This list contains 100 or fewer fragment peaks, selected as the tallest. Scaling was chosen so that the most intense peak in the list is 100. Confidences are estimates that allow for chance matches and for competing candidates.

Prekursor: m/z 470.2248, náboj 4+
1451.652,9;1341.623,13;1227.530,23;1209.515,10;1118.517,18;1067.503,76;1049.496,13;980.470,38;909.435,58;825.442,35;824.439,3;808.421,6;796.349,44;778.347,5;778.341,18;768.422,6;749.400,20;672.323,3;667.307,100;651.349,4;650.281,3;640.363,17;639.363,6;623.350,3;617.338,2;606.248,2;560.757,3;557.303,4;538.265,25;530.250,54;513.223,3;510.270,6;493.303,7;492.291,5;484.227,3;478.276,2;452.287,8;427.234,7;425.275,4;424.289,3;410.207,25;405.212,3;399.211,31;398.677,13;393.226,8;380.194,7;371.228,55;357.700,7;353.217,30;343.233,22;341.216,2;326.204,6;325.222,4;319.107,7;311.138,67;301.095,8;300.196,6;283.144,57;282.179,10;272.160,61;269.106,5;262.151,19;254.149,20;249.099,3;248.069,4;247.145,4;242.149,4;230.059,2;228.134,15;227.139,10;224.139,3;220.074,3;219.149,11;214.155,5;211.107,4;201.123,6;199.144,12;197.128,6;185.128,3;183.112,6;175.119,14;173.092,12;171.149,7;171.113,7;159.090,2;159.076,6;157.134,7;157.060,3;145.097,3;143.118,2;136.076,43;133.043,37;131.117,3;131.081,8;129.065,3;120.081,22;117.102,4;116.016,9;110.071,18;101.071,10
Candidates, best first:
* YFVQLC[+57.0215]SALEHMHSR (confidence 99%)
Calculated monoisotopic mass: 1876.8713 Da | Precursor error: -0.6 ppm | Bonds covered: 13 of 14 | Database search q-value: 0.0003 | Observed mass: 1876.870 Da | Residues the ladder does not order: Y1-F2
Matched peaks: [(175.12, "y1 +R"), (262.15, "y2 +S"), (399.21, "y3 +H"), (530.25, "y4 +M"), (667.31, "y5 +H"), (796.35, "y6 +E"), (398.68, "y6 2+"), (909.44, "y7 +L"), (980.47, "y8 +A"), (1067.50, "y9 +S"), (1227.53, "y10 +C[+57.0215]"), (311.14, "b2 +YF"), (410.21, "b3 +V"), (538.27, "b4 +Q"), (651.35, "b5 +L"), (513.22, "y4-NH3"), (650.28, "y5-NH3"), (778.34, "y6-H2O"), (1049.50, "y9-H2O"), (1209.52, "y10-H2O"), (1451.65, "y12-NH3"), (283.14, "a2"), (510.27, "a4"), (623.35, "a5"), (131.08, "internal SA-CO"), (157.13, "internal AL-CO"), (159.08, "internal SA"), (185.13, "internal AL"), (214.16, "internal QL-CO"), (219.15, "internal FV-CO"), (220.07, "internal C[+57.0215]S-CO"), (228.13, "internal VQ"), (230.06, "internal C[+57.0215]S-H2O"), (242.15, "internal QL"), (247.15, "internal FV"), (248.07, "internal C[+57.0215]S"), (254.15, "internal SAL-H2O"), (269.11, "internal HM"), (272.16, "internal SAL"), (301.10, "internal C[+57.0215]SA-H2O"), (319.11, "internal C[+57.0215]SA"), (341.22, "internal VQL"), (380.19, "internal LEH"), (101.07, "Q immonium"), (110.07, "H immonium"), (120.08, "F immonium"), (133.04, "C(cam) immonium"), (136.08, "Y immonium")]

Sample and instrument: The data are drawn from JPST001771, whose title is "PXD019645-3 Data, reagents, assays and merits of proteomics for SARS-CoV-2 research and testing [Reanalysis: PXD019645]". Digestion was done with trypsin. The instrument in this experiment was Orbitrap Fusion Lumos.